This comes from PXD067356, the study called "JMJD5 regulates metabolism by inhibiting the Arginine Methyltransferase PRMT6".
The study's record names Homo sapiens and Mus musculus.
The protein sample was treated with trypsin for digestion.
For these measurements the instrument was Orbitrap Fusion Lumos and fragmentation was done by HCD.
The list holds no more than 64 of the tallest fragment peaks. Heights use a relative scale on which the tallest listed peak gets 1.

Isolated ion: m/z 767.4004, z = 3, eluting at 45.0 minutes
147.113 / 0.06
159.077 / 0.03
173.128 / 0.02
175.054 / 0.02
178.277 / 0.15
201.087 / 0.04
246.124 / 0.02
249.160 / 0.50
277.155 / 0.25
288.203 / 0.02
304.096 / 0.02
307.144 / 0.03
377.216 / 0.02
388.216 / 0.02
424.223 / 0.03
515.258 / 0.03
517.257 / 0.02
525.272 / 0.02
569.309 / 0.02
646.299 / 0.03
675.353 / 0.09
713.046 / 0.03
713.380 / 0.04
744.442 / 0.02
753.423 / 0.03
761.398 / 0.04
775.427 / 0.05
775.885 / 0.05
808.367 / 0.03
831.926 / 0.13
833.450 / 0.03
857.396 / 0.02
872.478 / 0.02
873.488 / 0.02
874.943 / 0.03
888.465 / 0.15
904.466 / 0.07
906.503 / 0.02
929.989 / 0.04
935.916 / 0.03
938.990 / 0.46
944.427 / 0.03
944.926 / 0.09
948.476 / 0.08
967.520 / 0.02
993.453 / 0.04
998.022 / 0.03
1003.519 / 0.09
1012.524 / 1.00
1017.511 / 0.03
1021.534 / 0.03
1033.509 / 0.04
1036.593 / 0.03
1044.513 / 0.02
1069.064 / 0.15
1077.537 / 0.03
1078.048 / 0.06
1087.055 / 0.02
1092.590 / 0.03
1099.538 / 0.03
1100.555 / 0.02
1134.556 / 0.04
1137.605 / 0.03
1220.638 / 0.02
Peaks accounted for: y17²⁺ 1012.52; a2 249.16; y16²⁺ 938.99; b2 277.16; y15²⁺ 888.47; y18²⁺ 1069.06; y14²⁺ 831.93; y17³⁺ 675.35; y17-H2O²⁺ 1003.52; y7 904.47; y1 147.11; b18²⁺+i 1078.05; y6 775.43; internal-EA 201.09; y18³⁺+i 713.38; prec-H2O³⁺ 761.40; y16-H2O²⁺ 929.99; y9 1134.56; y8 1033.51; b18²⁺ 1077.54; b3 424.22; y2 307.14; y18³⁺ 713.05; y6²⁺ 388.22; y8²⁺ 517.26; b4 525.27
Best candidate: YLFTLIRAGMTEEAQRLC[Carbamidomethyl]K 0.99
PTMs: carbamidomethylation on C18 | Formula: C101H166N28O29S2 | Share of listed intensity explained: 73% | Order not fixed by the main ion series: I6-M10, A14-L17